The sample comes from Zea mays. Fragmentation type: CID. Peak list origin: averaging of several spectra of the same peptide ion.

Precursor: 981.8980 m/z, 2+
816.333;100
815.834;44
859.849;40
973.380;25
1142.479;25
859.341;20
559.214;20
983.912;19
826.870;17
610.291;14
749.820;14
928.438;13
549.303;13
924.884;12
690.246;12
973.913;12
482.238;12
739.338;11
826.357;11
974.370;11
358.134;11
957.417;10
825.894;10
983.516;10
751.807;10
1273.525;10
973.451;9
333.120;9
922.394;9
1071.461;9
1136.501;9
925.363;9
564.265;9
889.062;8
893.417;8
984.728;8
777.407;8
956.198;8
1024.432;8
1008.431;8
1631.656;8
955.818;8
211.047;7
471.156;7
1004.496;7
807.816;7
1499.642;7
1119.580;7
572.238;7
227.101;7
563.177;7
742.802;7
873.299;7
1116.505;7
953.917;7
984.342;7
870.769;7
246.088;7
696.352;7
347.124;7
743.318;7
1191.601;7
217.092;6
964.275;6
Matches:
* NMSPEMMANMSEQFGMK 0.99
Modifications: none | Calculated mass: 1961.7814 Da | Intensity explained: 38% | Bond coverage: 12 of 16 | Residues whose order the peaks leave open: P4-E5, F14-K17
Ions assigned: y(4) = 482.238, y(5) = 610.291, y(6) = 739.338, y(7) = 826.357, y(8) = 957.417, y(9) = 1071.461, y(10) = 1142.479, y(11) = 1273.525, y(14)^2+ = 815.834, y(15)^2+ = 859.341, y(16)^2+ = 924.884, b(2) = 246.088, b(3) = 333.120, b(5) = 559.214, b(6) = 690.246, prec-17^2+ = 973.380, int PEM = 358.134, y(15)^2+ 13C = 859.849